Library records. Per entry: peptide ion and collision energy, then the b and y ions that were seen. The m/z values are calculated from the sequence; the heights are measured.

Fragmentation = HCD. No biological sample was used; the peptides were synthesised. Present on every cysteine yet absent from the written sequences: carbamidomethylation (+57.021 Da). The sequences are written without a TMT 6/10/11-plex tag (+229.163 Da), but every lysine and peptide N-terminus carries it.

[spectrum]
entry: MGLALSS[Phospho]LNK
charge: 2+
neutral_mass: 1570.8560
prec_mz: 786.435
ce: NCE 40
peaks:
361.211 : 400 [b1]
376.276 : 919 [y1]
418.232 : 519 [b2]
490.319 : 250 [y2]
531.316 : 629 [b3]
602.353 : 999 [b4]
603.403 : 120 [y3]
715.437 : 490 [b5]
802.469 : 120 [b6]

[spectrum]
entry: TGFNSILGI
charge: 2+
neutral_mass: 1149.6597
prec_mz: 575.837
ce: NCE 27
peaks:
132.102 : 999 [y1]
189.123 : 180 [y2]
302.207 : 210 [y3]
649.351 : 60 [b4]
736.383 : 370 [b5]
849.467 : 639 [b6]
962.551 : 170 [b7]
1019.572 : 120 [b8]

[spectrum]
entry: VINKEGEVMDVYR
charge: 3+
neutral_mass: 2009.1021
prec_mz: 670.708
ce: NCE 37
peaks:
175.119 : 340 [y1]
329.239 : 210 [b1]
338.182 : 40 [y2]
437.251 : 549 [y3]
442.323 : 100 [b2]
457.315 : 50 [b4++]
521.837 : 120 [b5++]
550.347 : 50 [b6++]
556.366 : 50 [b3]
614.869 : 330 [b7++]
664.403 : 200 [b8++]
683.318 : 50 [y5]
727.879 : 40 [y10++]
729.923 : 60 [b9++]
782.387 : 70 [y6]
784.901 : 110 [y11++]
787.437 : 999 [b10++]
836.971 : 110 [b11++]
841.443 : 220 [y12++]
911.429 : 20 [y7]
918.503 : 170 [b12++]
968.451 : 140 [y8]
1097.493 : 60 [y9]
1228.730 : 10 [b7]
1681.878 : 10 [y12]

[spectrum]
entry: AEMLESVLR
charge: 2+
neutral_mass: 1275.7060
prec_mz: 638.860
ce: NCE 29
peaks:
175.119 : 959 [y1]
301.207 : 330 [b1]
430.250 : 400 [b2]
474.303 : 869 [y4]
561.290 : 170 [b3]
674.374 : 200 [b4]
716.430 : 120 [y6]
803.417 : 999 [b5]
847.471 : 420 [y7]
890.449 : 320 [b6]
976.513 : 260 [y8]
989.518 : 509 [b7]
1102.602 : 549 [b8]

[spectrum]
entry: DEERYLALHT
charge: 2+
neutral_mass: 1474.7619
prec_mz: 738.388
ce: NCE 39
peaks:
120.066 : 34 [y1]
257.124 : 999 [y2]
345.197 : 850 [b1]
370.208 : 92 [y3]
441.246 : 57 [y4]
461.727 : 195 [b5++]
474.240 : 379 [b2]
518.269 : 482 [b6++]
553.788 : 827 [b7++]
603.282 : 310 [b3]
610.330 : 356 [b8++]
678.859 : 310 [b9++]
759.383 : 172 [b4]
873.494 : 69 [y7]
922.447 : 80 [b5]
1002.537 : 80 [y8]
1035.531 : 184 [b6]
1106.568 : 299 [b7]
1131.579 : 149 [y9]
1219.652 : 184 [b8]

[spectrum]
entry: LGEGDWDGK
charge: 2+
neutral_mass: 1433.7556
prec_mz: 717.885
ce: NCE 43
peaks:
343.254 : 350 [b1]
376.276 : 130 [y1]
400.276 : 200 [b2]
433.297 : 999 [y2]
529.318 : 190 [b3]
548.324 : 150 [y3]
586.340 : 70 [b4]
701.367 : 410 [b5]
734.403 : 160 [y4]
849.430 : 10 [y5]
887.446 : 30 [b6]
906.452 : 60 [y6]
1002.473 : 110 [b7]
1035.495 : 10 [y7]
1059.495 : 10 [b8]
1092.516 : 40 [y8]

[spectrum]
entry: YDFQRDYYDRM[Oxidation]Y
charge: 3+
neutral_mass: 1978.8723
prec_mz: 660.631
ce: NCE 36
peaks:
182.081 : 109 [y1]
393.234 : 87 [b1]
470.248 : 87 [b5++]
485.218 : 43 [y3]
508.260 : 999 [b2]
527.761 : 348 [b6++]
609.293 : 152 [b7++]
655.329 : 239 [b3]
690.825 : 130 [b8++]
736.817 : 43 [y10++]
748.338 : 586 [b9++]
763.308 : 43 [y5]
783.387 : 109 [b4]

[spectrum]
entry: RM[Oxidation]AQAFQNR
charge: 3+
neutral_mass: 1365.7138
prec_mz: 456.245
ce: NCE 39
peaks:
175.119 : 937 [y1]
193.639 : 375 [b1++]
267.157 : 62 [b2++]
282.648 : 125 [y4++]
289.162 : 250 [y2]
366.705 : 125 [b4++]
402.223 : 187 [b5++]
417.220 : 749 [y3]
475.758 : 125 [b6++]
539.787 : 125 [b7++]
564.289 : 999 [y4]
635.326 : 874 [y5]
763.385 : 187 [y6]
834.422 : 375 [y7]

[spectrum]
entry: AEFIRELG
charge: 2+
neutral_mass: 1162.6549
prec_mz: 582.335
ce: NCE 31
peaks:
189.123 : 150 [y2]
301.207 : 210 [b1]
423.755 : 679 [b5++]
430.250 : 360 [b2]
488.277 : 619 [b6++]
544.819 : 470 [b7++]
577.318 : 999 [b3]
587.351 : 80 [y5]
690.402 : 649 [b4]
734.420 : 470 [y6]
863.462 : 380 [y7]

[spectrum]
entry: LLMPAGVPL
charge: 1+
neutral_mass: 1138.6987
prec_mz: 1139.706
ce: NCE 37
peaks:
229.155 : 110 [y2]
343.254 : 699 [b1]
456.338 : 999 [b2]
587.379 : 679 [b3]
684.432 : 40 [b4]
755.469 : 140 [b5]
812.490 : 290 [b6]
911.559 : 50 [b7]

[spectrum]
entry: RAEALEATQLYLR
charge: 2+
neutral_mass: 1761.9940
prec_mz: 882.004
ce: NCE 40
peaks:
175.119 : 999 [y1]
288.203 : 110 [y2]
386.271 : 270 [b1]
450.261 : 260 [b6++]
451.266 : 90 [y3]
457.308 : 50 [b2]
485.780 : 180 [b7++]
536.303 : 290 [b8++]
564.350 : 110 [y4]
586.351 : 420 [b3]
600.333 : 699 [b9++]
656.875 : 200 [b10++]
657.388 : 170 [b4]
692.409 : 80 [y5]
738.406 : 90 [b11++]
770.472 : 80 [b5]
793.457 : 70 [y6]
794.948 : 60 [b12++]
864.494 : 380 [y7]
899.515 : 260 [b6]
970.552 : 120 [b7]
993.536 : 120 [y8]
1071.600 : 210 [b8]
1106.620 : 120 [y9]
1177.658 : 330 [y10]
1199.658 : 260 [b9]
1306.700 : 170 [y11]
1312.742 : 110 [b10]
1377.737 : 390 [y12]
1475.806 : 50 [b11]
1588.890 : 150 [b12]